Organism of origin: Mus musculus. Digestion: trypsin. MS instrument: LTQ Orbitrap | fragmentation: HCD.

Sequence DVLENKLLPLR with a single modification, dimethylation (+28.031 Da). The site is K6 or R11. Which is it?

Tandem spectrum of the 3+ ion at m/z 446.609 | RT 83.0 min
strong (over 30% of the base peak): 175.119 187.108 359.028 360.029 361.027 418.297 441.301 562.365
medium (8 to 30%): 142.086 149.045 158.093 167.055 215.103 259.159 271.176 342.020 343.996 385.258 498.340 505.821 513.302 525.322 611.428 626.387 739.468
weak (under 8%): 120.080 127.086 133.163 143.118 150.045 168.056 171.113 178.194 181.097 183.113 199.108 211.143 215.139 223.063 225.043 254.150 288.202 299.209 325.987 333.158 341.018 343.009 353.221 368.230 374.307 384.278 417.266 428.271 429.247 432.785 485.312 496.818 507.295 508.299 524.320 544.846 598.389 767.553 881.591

The residue carrying it is K6: DVLENK(+28.03)LLPLR. The modification must be on K6, not on R11, to fit y1 at 175.119, y3 at 385.258 and y5 at 611.428.

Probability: 0.90
Marked peaks: 175.12 [y1], 288.20 [y2], 385.26 [y3], 498.34 [y4], 611.43 [y5], 767.55 [y6], 384.28 [y6²⁺], 881.59 [y7], 441.30 [y7²⁺], 505.82 [y8²⁺], 562.37 [y9²⁺], 215.10 [b2], 158.09 [y1-NH3], 271.18 [y2-NH3], 368.23 [y3-NH3], 432.79 [y7-NH3²⁺], 496.82 [y8-H2O²⁺], 187.11 [a2], 211.14 [internal LP], 513.30 [internal LENK(+28.03)]